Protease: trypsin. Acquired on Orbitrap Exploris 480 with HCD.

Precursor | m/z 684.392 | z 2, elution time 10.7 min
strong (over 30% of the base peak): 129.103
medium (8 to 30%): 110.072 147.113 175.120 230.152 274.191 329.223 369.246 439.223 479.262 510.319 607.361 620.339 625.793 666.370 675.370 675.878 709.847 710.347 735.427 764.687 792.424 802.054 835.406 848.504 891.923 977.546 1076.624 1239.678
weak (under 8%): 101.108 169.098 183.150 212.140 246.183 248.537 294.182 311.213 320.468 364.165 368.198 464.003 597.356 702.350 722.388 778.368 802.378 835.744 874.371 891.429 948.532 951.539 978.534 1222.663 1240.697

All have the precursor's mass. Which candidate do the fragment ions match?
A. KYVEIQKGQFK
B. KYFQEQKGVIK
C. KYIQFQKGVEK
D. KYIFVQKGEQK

A fits best. Matched b and y ions by option: 9 for A, 4 for B, 4 for C and 4 for D.

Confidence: 0.99
Labelled peaks: 129.10 is y1-H2O | 1076.62 is y9 | 977.55 is y8 | 1239.68 is y10 | 675.88 is parent-NH3^2 | 620.34 is y10^2 | 479.26 is y4 | 147.11 is y1 | 848.50 is y7 | 607.36 is y5 | 294.18 is y2 | 1222.66 is y10-NH3 | 101.11 is a1